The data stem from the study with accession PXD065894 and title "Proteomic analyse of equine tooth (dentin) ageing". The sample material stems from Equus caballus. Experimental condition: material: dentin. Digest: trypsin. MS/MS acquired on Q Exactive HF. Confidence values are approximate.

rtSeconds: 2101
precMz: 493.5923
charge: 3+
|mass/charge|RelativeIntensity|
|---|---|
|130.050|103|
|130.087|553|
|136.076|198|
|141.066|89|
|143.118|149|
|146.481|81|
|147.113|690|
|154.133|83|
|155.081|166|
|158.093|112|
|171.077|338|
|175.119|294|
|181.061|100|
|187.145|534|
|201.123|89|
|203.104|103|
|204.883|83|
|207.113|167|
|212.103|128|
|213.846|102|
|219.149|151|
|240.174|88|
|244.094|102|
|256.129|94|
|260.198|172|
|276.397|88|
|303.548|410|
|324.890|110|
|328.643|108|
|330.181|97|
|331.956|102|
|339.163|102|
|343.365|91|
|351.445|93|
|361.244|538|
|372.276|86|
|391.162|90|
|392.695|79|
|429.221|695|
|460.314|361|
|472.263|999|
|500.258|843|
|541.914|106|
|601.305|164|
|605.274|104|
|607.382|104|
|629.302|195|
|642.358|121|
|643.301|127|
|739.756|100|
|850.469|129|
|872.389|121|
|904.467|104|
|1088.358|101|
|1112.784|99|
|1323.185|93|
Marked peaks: 147.113 y1+ | 260.198 y2+ | 361.244 y3+ | 460.314 y4+ | 607.382 y5+ | 850.469 y7+ | 158.093 b2++ | 429.221 b3+ | 500.258 b4+ | 629.302 b5+ | 872.389 b7+ | 130.087 y1-NH3+ | 472.263 a4+ | 601.305 a5+ | 391.162 internal NEF
Potential peptides:
#1 [+57.0215]-RTNAENEFVTIK (confidence 0.70)
#2 something else (confidence 0.30)
Neutral mass: 1477.755 Da